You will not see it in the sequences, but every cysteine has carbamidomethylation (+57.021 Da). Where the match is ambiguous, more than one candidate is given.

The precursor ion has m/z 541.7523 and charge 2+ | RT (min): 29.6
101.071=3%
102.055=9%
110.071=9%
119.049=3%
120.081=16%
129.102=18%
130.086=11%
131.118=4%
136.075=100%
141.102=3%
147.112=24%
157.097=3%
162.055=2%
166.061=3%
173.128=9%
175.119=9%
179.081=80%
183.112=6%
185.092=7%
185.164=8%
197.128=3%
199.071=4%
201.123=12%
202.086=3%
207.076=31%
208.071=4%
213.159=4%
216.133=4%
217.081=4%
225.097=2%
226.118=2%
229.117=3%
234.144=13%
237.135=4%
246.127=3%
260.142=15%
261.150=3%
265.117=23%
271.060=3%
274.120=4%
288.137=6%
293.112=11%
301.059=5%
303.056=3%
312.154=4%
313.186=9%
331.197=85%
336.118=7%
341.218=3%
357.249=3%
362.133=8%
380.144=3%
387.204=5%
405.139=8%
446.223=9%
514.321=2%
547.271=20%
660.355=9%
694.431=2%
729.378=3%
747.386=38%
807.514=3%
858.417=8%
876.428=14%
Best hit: (+43.01)-YESLTDPSK - near certain
Mods: carbamylation on the N-terminus
Chemical formula: C46H71N11O19
Theoretical neutral mass: 1081.4928 Da
Intensity explained: 74%
Backbone bonds with an ion: 8 of 8
Measured neutral mass: 1081.490 Da
Ion assignments:
147.112  y1
234.144  y2
331.197  y3
446.223  y4
547.271  y5
660.355  y6
747.386  y7
876.428  y8
207.076  b1
336.118  b2
129.102  y1-H2O
130.086  y1-NH3
216.133  y2-H2O
313.186  y3-H2O
729.378  y7-H2O
858.417  y8-H2O
405.139  b3-H2O
179.081  a1
157.097  int(PS-CO)
173.128  int(SL-CO)
183.112  int(SL-H2O)
185.092  int(PS)
199.071  int(ES-H2O)
201.123  int(SL)
217.081  int(ES)
102.055  E immonium
136.075  Y immonium

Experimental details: The analysed material came from Homo sapiens. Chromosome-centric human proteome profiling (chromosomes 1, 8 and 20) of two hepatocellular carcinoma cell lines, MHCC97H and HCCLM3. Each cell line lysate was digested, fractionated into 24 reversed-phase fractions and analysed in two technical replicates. The sample: run type: fraction series; strain: MHCC97H; material: cells; health: hepatocellular carcinoma; method: Q Exactive, data-dependent LC-MS/MS. Ion dissociation was performed by HCD.